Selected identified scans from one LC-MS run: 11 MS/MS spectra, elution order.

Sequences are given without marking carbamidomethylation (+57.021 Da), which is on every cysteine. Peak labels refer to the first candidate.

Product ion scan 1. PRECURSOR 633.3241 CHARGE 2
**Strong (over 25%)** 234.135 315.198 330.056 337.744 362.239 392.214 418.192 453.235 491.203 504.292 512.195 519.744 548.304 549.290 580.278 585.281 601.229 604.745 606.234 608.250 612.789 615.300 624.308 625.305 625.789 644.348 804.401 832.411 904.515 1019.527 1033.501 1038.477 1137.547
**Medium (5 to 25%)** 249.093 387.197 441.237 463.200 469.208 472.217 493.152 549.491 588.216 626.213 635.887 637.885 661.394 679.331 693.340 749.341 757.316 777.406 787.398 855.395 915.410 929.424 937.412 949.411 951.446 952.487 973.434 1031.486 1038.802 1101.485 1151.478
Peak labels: [(362.239, "y3"), (519.744, "y9^2"), (951.446, "y8"), (973.434, "b9-H2O"), (1038.477, "y9"), (1137.547, "y10")]
Peptide matches:
- KVSPDDFDSKK, strong
Calculated monoisotopic mass: 1264.6299 Da
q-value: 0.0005
Protein's organism: Flavobacterium johnsoniae
Measured neutral mass: 1264.634 Da

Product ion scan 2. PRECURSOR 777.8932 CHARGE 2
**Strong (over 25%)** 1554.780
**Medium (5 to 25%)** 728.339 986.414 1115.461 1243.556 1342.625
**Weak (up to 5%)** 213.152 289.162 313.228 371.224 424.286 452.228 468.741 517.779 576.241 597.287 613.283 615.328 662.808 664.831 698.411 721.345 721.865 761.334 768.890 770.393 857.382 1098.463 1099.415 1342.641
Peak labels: [(289.162, "y2"), (452.228, "y3"), (613.283, "y9-H2O^2"), (662.808, "y10-H2O^2"), (698.411, "b6"), (721.345, "y11^2"), (728.339, "y5"), (768.890, "precursor-H2O^2"), (857.382, "y6"), (986.414, "y7"), (1115.461, "y8"), (1243.556, "y9"), (1342.625, "y10"), (1554.780, "precursor")]
Peptide matches:
- IVVKEEEEFYNR, very strong
Calculated monoisotopic mass: 1553.7726 Da
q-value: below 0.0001
Protein's organism: Flavobacterium johnsoniae
Measured neutral mass: 1553.772 Da

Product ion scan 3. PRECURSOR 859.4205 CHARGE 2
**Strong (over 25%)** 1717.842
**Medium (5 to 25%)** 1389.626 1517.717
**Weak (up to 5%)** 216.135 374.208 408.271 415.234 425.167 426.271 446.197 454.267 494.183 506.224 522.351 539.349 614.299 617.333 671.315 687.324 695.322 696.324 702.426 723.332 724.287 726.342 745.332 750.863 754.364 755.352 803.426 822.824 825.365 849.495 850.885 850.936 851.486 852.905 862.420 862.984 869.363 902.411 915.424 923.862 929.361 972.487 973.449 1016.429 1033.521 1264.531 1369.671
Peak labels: [(426.271, "b4"), (539.349, "b5"), (695.322, "y11^2"), (702.426, "b6"), (750.863, "y12-NH3^2"), (849.495, "b7"), (869.363, "y7"), (1016.429, "y8"), (1033.521, "b9-H2O"), (1389.626, "y11"), (1517.717, "y12"), (1717.842, "precursor")]
Peptide matches:
- LSKPLYFDSYNENK, strong
Calculated monoisotopic mass: 1716.8359 Da
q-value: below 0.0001
Measured neutral mass: 1716.826 Da

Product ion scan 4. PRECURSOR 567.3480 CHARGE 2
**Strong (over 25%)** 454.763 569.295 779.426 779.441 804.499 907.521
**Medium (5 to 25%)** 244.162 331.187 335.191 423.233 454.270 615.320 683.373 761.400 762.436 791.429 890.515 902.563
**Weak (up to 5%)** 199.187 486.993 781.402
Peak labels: [(335.191, "y3"), (454.270, "y8^2"), (569.295, "y5"), (779.426, "y7"), (907.521, "y8")]
Peptide matches:
- LIKPLFSTSK, strong
Calculated monoisotopic mass: 1132.6856 Da
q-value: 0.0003
Protein's organism: Flavobacterium johnsoniae
Measured neutral mass: 1132.681 Da

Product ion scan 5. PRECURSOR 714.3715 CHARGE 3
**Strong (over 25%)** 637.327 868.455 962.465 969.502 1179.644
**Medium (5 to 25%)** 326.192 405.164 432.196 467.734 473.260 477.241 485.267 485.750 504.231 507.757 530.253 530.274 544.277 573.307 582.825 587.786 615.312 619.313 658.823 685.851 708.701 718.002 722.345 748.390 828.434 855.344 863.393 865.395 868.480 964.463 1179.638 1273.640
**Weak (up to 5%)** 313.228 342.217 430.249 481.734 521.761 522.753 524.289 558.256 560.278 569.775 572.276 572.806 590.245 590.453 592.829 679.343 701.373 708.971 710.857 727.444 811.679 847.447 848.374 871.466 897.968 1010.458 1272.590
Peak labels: [(405.164, "int TTSD"), (432.196, "b8^2"), (481.734, "b9^2"), (530.253, "b10^2"), (544.277, "y4"), (560.278, "b5"), (637.327, "b12^2"), (685.851, "b13^2"), (708.701, "precursor-NH3^3"), (863.393, "b8"), (868.455, "y8"), (962.465, "b9"), (969.502, "y9"), (1179.638, "y11"), (1273.640, "b12")]
Peptide matches:
- KMAQTTSDVPITPAGVYSFK, strong
Calculated monoisotopic mass: 2140.0874 Da
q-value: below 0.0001
Protein's organism: Flavobacterium johnsoniae
Measured neutral mass: 2140.093 Da

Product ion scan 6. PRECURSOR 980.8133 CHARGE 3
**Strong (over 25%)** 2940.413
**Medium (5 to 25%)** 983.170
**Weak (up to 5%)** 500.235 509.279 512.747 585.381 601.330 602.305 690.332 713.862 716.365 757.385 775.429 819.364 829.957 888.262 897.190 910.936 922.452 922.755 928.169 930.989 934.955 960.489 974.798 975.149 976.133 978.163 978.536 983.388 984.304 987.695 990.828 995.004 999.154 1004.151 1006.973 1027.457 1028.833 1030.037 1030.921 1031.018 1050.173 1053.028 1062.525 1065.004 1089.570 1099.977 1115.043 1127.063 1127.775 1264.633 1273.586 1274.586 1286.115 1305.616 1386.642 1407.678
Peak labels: [(500.235, "b5"), (690.332, "y5"), (713.862, "b13^2"), (819.364, "y6"), (974.798, "precursor-H2O^3"), (975.149, "precursor-NH3^3"), (1053.028, "b19-NH3^2"), (1273.586, "y10"), (1274.586, "y10 13C"), (1386.642, "y11"), (2940.413, "precursor")]
Peptide matches:
- GIDVDNVTHVVNYQLPDEIETYNHR, strong
Calculated monoisotopic mass: 2939.4050 Da
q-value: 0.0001
Measured neutral mass: 2939.418 Da

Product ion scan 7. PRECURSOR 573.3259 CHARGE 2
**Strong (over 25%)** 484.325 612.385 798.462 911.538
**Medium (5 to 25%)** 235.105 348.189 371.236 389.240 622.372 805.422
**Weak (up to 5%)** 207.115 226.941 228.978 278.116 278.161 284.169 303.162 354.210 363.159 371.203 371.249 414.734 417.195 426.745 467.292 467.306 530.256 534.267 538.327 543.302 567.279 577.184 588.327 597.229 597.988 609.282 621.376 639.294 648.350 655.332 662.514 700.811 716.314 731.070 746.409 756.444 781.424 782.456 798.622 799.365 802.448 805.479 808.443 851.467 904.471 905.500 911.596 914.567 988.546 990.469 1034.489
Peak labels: [(207.115, "a2"), (235.105, "b2"), (348.189, "b3"), (354.210, "y3-NH3"), (371.236, "y3"), (467.292, "y4-NH3"), (484.325, "y4"), (534.267, "b4"), (612.385, "y5"), (781.424, "y6-NH3"), (798.462, "y6"), (911.538, "y7")]
Peptide matches:
- AYIWQLPVR, very strong
Calculated monoisotopic mass: 1144.6393 Da
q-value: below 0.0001
Protein's organism: Flavobacterium johnsoniae
Measured neutral mass: 1144.637 Da

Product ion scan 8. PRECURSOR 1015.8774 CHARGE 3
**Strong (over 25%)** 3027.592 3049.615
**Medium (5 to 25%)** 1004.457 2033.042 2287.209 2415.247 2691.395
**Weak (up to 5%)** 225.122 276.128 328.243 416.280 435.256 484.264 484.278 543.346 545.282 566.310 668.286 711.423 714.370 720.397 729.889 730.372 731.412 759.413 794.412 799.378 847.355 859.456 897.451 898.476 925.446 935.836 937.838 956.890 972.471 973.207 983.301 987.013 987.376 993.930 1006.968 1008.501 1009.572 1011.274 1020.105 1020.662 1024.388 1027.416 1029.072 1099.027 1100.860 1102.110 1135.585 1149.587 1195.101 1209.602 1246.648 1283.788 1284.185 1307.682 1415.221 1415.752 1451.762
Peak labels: [(225.122, "b2-NH3"), (416.280, "y4"), (484.278, "b4"), (711.423, "y7-H2O"), (729.889, "b13^2"), (759.413, "b6"), (794.412, "b14^2"), (1135.585, "y21-NH3^2"), (2287.209, "y21"), (2415.247, "y22"), (2691.395, "y24")]
Peptide matches:
- QLLEFQSGNSLIKEEVTREDIAEVVAK, strong
Calculated monoisotopic mass: 3044.6030 Da
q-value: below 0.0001
Protein's organism: Flavobacterium johnsoniae
Measured neutral mass: 3044.610 Da

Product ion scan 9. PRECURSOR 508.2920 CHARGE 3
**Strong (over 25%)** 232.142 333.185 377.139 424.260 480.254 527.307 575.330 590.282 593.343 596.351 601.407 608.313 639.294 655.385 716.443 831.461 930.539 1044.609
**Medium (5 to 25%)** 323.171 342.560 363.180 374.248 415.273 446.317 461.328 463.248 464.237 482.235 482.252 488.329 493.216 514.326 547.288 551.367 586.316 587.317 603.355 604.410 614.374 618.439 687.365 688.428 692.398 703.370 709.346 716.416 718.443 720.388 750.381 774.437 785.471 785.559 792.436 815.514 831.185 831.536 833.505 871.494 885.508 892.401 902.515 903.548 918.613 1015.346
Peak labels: [(232.142, "y2"), (333.185, "y3"), (480.254, "y4"), (488.329, "b4"), (575.330, "y5-H2O"), (593.343, "y5"), (601.407, "b5"), (692.398, "y6"), (716.443, "b6"), (831.461, "b7"), (930.539, "b8")]
Peptide matches:
- KVIFIDDVLFTGR, very strong
Calculated monoisotopic mass: 1521.8555 Da
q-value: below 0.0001
Measured neutral mass: 1521.854 Da

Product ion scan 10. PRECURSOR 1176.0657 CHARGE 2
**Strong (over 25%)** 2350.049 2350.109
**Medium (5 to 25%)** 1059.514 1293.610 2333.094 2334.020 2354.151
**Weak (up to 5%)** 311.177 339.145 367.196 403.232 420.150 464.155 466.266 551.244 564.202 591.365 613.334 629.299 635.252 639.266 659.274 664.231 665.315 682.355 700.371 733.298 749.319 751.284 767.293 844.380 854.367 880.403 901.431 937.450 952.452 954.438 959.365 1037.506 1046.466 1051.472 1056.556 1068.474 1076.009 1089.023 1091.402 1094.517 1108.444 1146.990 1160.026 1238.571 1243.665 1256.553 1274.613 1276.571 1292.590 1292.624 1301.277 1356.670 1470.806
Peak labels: [(367.196, "y3"), (466.266, "y4"), (613.334, "y5"), (665.315, "b6"), (682.355, "y6-H2O"), (700.371, "y6"), (880.403, "b8"), (901.431, "y16^2"), (1051.472, "b10"), (1059.514, "y9"), (1076.009, "y19^2"), (1274.613, "b12-H2O"), (1292.624, "b12")]
Peptide matches:
- LSFTTDSQGNQIPDFSFVGYK, strong
Calculated monoisotopic mass: 2350.1117 Da
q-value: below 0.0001
Protein's organism: Flavobacterium johnsoniae
Measured neutral mass: 2350.117 Da

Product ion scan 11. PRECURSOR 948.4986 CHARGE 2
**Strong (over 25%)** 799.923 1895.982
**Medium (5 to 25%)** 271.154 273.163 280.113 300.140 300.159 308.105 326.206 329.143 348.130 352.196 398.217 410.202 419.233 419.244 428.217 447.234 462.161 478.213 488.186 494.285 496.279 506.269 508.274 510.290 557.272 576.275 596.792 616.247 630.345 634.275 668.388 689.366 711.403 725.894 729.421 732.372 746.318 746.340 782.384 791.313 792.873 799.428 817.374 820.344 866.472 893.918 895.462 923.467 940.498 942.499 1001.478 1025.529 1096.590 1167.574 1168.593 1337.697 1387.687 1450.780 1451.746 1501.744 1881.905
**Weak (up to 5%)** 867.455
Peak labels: [(329.143, "b4-H2O"), (419.244, "y3"), (428.217, "b5-H2O"), (506.269, "y4"), (711.403, "b8-H2O"), (725.894, "y13^2"), (729.421, "b8"), (782.384, "y6"), (895.462, "y7"), (1167.574, "y10"), (1337.697, "y12"), (1450.780, "y13")]
Peptide matches:
- GTSTVIGLGSQLEFSPFR, strong
Calculated monoisotopic mass: 1894.9789 Da
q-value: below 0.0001
Protein's organism: Flavobacterium johnsoniae
Measured neutral mass: 1894.983 Da

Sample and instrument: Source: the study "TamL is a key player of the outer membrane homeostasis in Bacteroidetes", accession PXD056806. The sample was obtained from Flavobacterium johnsoniae. The sample was digested using trypsin. Instrument: timsTOF Pro.